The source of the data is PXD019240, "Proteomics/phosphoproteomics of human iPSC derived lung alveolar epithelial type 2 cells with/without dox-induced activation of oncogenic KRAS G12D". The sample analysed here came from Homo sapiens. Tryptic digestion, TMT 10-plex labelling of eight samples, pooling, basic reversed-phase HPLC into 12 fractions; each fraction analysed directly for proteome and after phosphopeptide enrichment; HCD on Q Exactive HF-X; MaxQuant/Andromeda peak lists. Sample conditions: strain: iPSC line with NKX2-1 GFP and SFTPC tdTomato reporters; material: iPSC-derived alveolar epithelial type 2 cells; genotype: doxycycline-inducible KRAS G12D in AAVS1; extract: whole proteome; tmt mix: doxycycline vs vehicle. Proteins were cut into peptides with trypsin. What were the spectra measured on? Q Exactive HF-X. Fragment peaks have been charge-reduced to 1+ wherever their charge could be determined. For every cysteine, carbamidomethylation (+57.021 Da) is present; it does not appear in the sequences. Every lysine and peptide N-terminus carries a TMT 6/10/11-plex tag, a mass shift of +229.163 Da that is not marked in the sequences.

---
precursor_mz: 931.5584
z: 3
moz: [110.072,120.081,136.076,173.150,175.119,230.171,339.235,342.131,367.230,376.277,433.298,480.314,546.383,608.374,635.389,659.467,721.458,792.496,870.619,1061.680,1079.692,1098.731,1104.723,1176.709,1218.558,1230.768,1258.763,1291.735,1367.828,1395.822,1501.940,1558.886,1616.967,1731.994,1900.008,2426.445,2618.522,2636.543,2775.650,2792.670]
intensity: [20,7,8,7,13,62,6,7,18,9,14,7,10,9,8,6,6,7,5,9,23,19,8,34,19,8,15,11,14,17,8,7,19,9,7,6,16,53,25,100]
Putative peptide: HLQLAIRN(+0.98)DEELNKLLGK - almost certain, 99%
PTMs: deamidation on N8
Chemical formula: C116[13C]12H217N30[15N]3O35
Error: +0.2 ppm
Matched intensity: 56%
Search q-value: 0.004
Measured neutral mass: 2791.653 Da
Ion assignments: p (2792.670), cleaved tag (230.171), b8 (1176.709), imm. H (110.072), y10 (1616.967), b1 (367.230), y2 (433.298), b9 (1291.735), y3 (546.383), b7 (1061.680), b3 (608.374), y1 (376.277), y11 (1731.994), y9 (1501.940), b5 (792.496), b2 (480.314), b4 (721.458), y4 (659.467), a1 (339.235), y17 (2426.445)